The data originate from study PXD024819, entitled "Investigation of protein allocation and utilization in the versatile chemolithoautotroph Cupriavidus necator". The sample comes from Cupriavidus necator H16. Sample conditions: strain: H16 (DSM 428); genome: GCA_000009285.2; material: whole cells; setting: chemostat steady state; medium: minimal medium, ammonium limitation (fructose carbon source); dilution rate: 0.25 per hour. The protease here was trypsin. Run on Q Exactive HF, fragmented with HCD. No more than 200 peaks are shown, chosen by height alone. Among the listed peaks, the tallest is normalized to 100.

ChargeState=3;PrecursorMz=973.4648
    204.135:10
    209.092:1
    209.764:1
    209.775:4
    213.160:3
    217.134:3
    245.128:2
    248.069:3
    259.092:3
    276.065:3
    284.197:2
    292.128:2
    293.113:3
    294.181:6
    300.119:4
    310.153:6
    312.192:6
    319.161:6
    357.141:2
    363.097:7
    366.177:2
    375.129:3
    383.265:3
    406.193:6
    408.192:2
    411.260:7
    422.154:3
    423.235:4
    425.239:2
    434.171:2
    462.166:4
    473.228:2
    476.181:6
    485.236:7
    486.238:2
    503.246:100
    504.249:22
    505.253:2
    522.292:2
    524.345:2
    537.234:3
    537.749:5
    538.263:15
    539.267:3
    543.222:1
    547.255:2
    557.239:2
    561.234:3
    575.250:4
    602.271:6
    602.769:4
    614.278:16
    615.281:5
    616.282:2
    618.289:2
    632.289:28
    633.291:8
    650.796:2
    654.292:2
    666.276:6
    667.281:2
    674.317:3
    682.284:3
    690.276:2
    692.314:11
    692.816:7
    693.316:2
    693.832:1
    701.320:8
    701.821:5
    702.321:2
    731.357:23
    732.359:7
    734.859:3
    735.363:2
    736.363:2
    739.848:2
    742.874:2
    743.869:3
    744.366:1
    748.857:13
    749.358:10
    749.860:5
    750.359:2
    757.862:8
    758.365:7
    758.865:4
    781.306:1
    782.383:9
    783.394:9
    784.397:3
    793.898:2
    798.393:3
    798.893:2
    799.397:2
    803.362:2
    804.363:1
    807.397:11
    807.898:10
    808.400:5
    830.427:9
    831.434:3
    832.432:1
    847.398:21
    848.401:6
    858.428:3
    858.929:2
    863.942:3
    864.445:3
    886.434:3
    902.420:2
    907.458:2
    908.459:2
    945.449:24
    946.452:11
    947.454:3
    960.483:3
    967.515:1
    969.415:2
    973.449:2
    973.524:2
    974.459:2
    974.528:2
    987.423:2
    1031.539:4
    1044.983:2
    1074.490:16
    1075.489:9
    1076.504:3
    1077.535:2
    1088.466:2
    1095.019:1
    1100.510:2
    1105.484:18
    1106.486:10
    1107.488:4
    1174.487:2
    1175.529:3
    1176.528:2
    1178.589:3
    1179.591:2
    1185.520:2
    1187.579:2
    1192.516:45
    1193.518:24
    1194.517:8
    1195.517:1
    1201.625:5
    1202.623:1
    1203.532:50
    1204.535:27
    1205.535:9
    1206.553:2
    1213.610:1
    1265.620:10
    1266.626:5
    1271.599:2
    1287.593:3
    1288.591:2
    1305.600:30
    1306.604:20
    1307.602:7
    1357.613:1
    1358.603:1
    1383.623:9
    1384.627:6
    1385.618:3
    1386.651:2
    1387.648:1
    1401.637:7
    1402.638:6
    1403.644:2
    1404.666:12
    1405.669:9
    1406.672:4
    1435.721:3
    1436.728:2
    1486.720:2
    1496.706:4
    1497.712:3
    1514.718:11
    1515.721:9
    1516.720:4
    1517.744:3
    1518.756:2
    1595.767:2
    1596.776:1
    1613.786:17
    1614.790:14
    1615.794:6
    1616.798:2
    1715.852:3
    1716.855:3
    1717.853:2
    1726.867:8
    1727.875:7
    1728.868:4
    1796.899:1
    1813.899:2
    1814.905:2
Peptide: TAHIDPFYEEPTLVLSC(cam)DVVEPSDGK (0.99)
Molecular formula: C129H196N30O45S
Bond coverage: 21 of 25
Species: Cupriavidus necator
Measured neutral mass: 2917.373 Da
Termini: one end was not made by the enzyme
Identified fragments: 204.135 -> y2, 213.160 -> LV internal, 217.134 -> PF-CO internal, 245.128 -> PF internal, 248.069 -> SC(cam) internal, 259.092 -> EE internal, 276.065 -> C(cam)D internal, 293.113 -> YE internal, 294.181 -> PTL-H2O internal, 300.119 -> PSD internal, 310.153 -> b3, 312.192 -> PTL internal, 319.161 -> y3, 357.141 -> PSDG internal, 363.097 -> SC(cam)D internal, 366.177 -> HID internal, 406.193 -> y4, 408.192 -> PFY internal, 411.260 -> PTLV internal, 422.154 -> YEE internal, 423.235 -> b4, 425.239 -> VVEP internal, 462.166 -> SC(cam)DV internal, 473.228 -> b8²⁺, 476.181 -> LSC(cam)D internal, 485.236 -> y5-H2O, 486.238 -> y5-H2O M+1, 503.246 -> y5, 504.249 -> y5 M+1, 505.253 -> y5 M+2, 524.345 -> PTLVL internal, 537.234 -> PFYE internal, 537.749 -> b9²⁺, 538.263 -> b5, 539.267 -> b5 M+1, 602.271 -> b10²⁺, 602.769 -> b10²⁺ M+1, 614.278 -> y6-H2O, 615.281 -> y6-H2O M+1, 616.282 -> y6-H2O M+2, 632.289 -> y6, 633.291 -> y6 M+1, 650.796 -> b11²⁺, 666.276 -> PFYEE internal, 667.281 -> PFYEE internal M+1, 692.314 -> b12-H2O²⁺, 692.816 -> b12-H2O²⁺ M+1, 693.316 -> b12-H2O²⁺ M+2, 693.832 -> y13-H2O²⁺, 701.320 -> b12²⁺, 701.821 -> b12²⁺ M+1, 702.321 -> b12²⁺ M+2, 731.357 -> y7, 732.359 -> y7 M+1, 748.857 -> b13-H2O²⁺, 749.358 -> b13-H2O²⁺ M+1, 749.860 -> b13-H2O²⁺ M+2, 750.359 -> b13-H2O²⁺ M+3, 757.862 -> b13²⁺, 758.365 -> b13²⁺ M+1, 758.865 -> b13²⁺ M+2, 782.383 -> b7, 798.393 -> b14-H2O²⁺, 798.893 -> b14-H2O²⁺ M+1, 799.397 -> b14-H2O²⁺ M+2, 807.397 -> b14²⁺, 807.898 -> b14²⁺ M+1, 808.400 -> b14²⁺ M+2, 830.427 -> y8, 831.434 -> y8 M+1, 832.432 -> y8 M+2, 858.428 -> y16²⁺, 858.929 -> y16²⁺ M+1, 863.942 -> b15²⁺, 864.445 -> b15²⁺ M+1, 907.458 -> b16²⁺, 945.449 -> b8, 946.452 -> b8 M+1, 947.454 -> b8 M+2, 1044.983 -> b18²⁺, 1074.490 -> b9, 1075.489 -> b9 M+1, 1088.466 -> y10-NH3, 1105.484 -> y10, 1106.486 -> y10 M+1, 1107.488 -> y10 M+2, 1185.520 -> b10-H2O, 1192.516 -> y11, 1193.518 -> y11 M+1, 1194.517 -> y11 M+2, 1195.517 -> y11 M+3, 1203.532 -> b10, 1204.535 -> b10 M+1, 1205.535 -> b10 M+2, 1287.593 -> y12-H2O, 1288.591 -> y12-H2O M+1, 1305.600 -> y12, 1306.604 -> y12 M+1, 1307.602 -> y12 M+2, 1383.623 -> b12-H2O, 1384.627 -> b12-H2O M+1, 1386.651 -> b25²⁺, 1401.637 -> b12, 1402.638 -> b12 M+1, 1403.644 -> b12 M+2, 1404.666 -> y13, 1405.669 -> y13 M+1, 1406.672 -> y13 M+2, 1486.720 -> a13, 1496.706 -> b13-H2O, 1497.712 -> b13-H2O M+1, 1514.718 -> b13, 1515.721 -> b13 M+1, 1516.720 -> b13 M+2, 1517.744 -> y14, 1518.756 -> y14 M+1, 1595.767 -> b14-H2O, 1596.776 -> b14-H2O M+1, 1613.786 -> b14, 1614.790 -> b14 M+1, 1615.794 -> b14 M+2, 1616.798 -> b14 M+3, 1715.852 -> y16, 1716.855 -> y16 M+1, 1717.853 -> y16 M+2, 1726.867 -> b15, 1727.875 -> b15 M+1, 1728.868 -> b15 M+2, 1813.899 -> b16, 1814.905 -> b16 M+1